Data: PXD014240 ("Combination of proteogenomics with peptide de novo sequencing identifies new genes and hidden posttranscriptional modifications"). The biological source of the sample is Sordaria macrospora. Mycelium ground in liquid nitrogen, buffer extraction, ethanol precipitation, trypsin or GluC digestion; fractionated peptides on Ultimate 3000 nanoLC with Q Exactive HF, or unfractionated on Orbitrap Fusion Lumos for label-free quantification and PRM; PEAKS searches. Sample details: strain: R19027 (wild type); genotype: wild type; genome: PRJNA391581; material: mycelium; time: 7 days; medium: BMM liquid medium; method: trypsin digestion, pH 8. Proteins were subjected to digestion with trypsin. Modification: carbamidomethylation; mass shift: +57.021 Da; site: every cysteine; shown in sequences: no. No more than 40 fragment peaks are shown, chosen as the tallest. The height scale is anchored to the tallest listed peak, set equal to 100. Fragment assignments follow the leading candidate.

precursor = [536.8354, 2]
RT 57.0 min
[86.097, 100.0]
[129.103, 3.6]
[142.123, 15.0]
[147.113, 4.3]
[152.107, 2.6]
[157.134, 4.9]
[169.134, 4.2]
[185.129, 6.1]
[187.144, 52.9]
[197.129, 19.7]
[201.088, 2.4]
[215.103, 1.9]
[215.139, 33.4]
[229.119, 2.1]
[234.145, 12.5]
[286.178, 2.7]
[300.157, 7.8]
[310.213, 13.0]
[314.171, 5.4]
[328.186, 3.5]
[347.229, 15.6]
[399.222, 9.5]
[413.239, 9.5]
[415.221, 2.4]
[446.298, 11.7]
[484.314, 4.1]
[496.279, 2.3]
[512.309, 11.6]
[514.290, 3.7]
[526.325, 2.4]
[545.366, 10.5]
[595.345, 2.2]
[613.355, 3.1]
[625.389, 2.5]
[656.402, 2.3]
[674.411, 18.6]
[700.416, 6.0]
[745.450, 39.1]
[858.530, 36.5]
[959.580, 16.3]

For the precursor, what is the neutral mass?
It comes to 1071.656 Da, via (m/z − 1.00728) × 2.

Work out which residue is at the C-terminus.
Residue: lysine (K).

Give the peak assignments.
147.11 = y1+, 234.15 = y2+, 347.23 = y3+, 446.30 = y4+, 545.37 = y5+, 674.41 = y6+, 745.45 = y7+, 858.53 = y8+, 959.58 = y9+, 215.14 = b2+, 129.10 = y1-H2O+, 656.40 = y6-H2O+, 197.13 = b2-H2O+, 310.21 = b3-H2O+, 187.14 = a2+, 157.13 = internal-LA-CO, 185.13 = internal-LA, 201.09 = internal-AE, 229.12 = internal-EV, 286.18 = internal-TLA, 300.16 = internal-AEV, 314.17 = internal-LAE, 328.19 = internal-EVV, 399.22 = internal-AEVV, 413.24 = internal-LAEV, 415.22 = internal-TLAE, 86.10 = immonium L/I

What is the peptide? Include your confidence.
ITLAEVVISK [99%]

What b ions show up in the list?
b2.

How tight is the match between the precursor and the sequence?
Compared with the calculated m/z (536.8343), the error amounts to +2.1 ppm.

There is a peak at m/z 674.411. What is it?
m/z 674.411 represents y6+, namely the last 6 residues (EVVISK), charge 1+.

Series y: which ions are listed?
y1, y2, y3, y4, y5, y6, y7, y8 and y9.